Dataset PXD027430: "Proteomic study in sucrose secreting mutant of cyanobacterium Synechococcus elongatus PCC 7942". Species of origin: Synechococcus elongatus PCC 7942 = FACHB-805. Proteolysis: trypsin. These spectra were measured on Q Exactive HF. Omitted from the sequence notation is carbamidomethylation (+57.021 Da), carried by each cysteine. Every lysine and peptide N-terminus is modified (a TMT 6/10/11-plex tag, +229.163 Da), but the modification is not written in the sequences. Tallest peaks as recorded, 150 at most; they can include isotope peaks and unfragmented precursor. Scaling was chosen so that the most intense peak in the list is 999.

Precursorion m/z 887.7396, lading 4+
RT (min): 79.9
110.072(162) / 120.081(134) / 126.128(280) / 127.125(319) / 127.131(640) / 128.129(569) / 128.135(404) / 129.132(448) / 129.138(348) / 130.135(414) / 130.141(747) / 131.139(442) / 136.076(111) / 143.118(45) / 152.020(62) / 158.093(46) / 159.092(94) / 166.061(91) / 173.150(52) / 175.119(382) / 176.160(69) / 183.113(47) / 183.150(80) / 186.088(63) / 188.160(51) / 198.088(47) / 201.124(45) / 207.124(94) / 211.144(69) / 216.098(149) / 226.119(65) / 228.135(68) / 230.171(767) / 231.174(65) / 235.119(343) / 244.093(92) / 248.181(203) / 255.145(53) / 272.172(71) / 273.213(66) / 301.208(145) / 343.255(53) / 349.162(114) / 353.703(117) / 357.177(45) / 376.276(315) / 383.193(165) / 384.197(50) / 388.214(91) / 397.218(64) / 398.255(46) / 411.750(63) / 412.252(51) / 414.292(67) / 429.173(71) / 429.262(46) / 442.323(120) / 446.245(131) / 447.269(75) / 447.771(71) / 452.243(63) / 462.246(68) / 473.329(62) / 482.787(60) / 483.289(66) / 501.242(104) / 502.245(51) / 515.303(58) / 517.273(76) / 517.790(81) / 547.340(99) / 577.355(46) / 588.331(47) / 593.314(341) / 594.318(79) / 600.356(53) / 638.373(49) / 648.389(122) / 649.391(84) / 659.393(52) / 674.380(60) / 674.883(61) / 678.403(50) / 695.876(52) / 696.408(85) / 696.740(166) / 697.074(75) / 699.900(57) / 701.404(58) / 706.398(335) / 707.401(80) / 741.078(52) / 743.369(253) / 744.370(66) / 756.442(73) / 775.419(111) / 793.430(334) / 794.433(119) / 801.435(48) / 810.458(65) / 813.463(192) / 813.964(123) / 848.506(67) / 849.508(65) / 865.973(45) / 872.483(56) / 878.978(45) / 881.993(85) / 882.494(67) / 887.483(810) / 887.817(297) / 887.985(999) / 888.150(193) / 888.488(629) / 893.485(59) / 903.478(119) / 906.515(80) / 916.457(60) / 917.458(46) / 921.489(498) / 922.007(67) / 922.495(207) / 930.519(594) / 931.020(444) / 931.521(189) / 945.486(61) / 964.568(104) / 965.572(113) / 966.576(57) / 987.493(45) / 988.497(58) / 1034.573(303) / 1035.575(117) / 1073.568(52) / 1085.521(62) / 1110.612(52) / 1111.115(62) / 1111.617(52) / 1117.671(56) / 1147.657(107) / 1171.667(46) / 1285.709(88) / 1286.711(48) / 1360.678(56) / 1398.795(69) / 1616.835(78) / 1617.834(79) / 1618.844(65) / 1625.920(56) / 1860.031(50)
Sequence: SEFLSQLLNEQGIPHNLLNAKPENVER, confident
Modified residues: only the fixed ones | Calculated monoisotopic mass: 3546.9200 Da | Backbone bonds with an ion: 17 of 26 | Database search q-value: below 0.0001 | Protein: Protein translocase subunit SecA (secA, Q55357) | Order not fixed by the main ion series: S1-E2, N9-I13, A20-K21, P22-E23, N24-E26
Fragment matches: 175.119 is y1, 517.273 is y4, 743.369 is y6, 1171.667 is y8, 1285.709 is y9, 1398.795 is y10, 699.900 is y10^2+, 756.442 is y11^2+, 1625.920 is y12, 813.463 is y12^2+, 881.993 is y13^2+, 588.331 is y13^3+, 1860.031 is y14, 930.519 is y14^2+, 446.245 is b2, 593.314 is b3, 706.398 is b4, 793.430 is b5, 921.489 is b6, 1034.573 is b7, 1147.657 is b8, 158.093 is y1-NH3, 922.007 is y14-NH3^2+, 775.419 is b5-H2O, 903.478 is b6-H2O, 678.403 is a4, 183.113 is LS-H2O internal, 183.150 is IP-CO internal, 186.088 is QG internal, 198.088 is SQ-H2O internal, 201.124 is LS internal, 207.124 is PH-CO internal, 211.144 is IP internal, 216.098 is SQ internal, 228.135 is LN internal, 235.119 is PH internal, 244.093 is NE internal, 349.162 is PHN internal, 357.177 is LNE internal, 429.173 is NEQG internal, 462.246 is IPHN internal, 110.072 is Imm-H, 120.081 is Imm-F, 230.171 is tag ion, 126.128 is reporter, 127.125 is reporter, 127.131 is reporter, 128.129 is reporter, 128.135 is reporter, 129.132 is reporter, 129.138 is reporter, 130.135 is reporter, 130.141 is reporter, 131.139 is reporter, 231.174 is tag ion 13C, 594.318 is b3 13C, 707.401 is b4 13C, 794.433 is b5 13C, 813.964 is y12^2+ 13C, 882.494 is y13^2+ 13C, 922.495 is b6 13C, 931.020 is y14^2+ 13C, 931.521 is y14^2+ 13C2, 1035.575 is b7 13C, 1286.711 is y9 13C
Probable second peptide in the scan: QAEEGTAALQSSVDTLITIPNDR [z=3] - 501.242 is y4, 744.370 is b5, 916.457 is b7, 987.493 is b8